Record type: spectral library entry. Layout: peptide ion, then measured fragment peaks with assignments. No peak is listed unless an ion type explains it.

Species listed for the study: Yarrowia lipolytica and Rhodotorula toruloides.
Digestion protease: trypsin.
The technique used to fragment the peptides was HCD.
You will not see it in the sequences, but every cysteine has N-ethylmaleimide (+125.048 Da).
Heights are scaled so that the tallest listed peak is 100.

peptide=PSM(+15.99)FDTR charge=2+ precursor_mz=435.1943
BEGIN PEAKS
  157.096/14 = a2
  175.118/8 = y1
  185.091/9 = b2
  259.141/5 = y2-NH3
  276.166/100 = y2
  314.116/8 = b3-H2O
  332.128/4 = b3
  386.665/4 = y6++
  391.190/7 = y3
  403.194/16 = precursor-CH4SO++
  497.168/5 = int. SM(+15.99)FD
  530.227/8 = b5-CH4SO
  538.262/20 = y4
  594.224/17 = b5
  621.299/19 = y5-CH4SO
  685.299/23 = y5
  708.332/49 = y6-CH4SO
  754.318/5 = y6-H2O
  772.330/59 = y6
END PEAKS
Match confidence: 99%

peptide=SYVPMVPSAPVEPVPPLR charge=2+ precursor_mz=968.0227
BEGIN PEAKS
  201.105/4 = int. PM-CO
  223.106/6 = a2
  229.099/17 = int. PM
  251.101/8 = b2
  328.167/21 = int. VPM
  350.170/3 = b3
  415.200/1 = int. MVPS
  447.222/2 = b4
  482.307/4 = y4
  550.268/1 = a5
  560.248/3 = b5-H2O
  578.263/7 = b5
  583.294/2 = int. PMVPSA
  629.859/6 = y12++
  649.335/3 = a6
  659.317/3 = b6-H2O
  677.333/9 = b6
  678.427/4 = y6
  679.393/4 = y13++
  793.441/18 = y15++
  1003.593/14 = y9
  1074.620/3 = y10
  1161.667/2 = y11
  1258.713/100 = y12
  1357.781/4 = y13
  1488.812/2 = y14
  1585.875/12 = y15
END PEAKS
Match confidence: 99%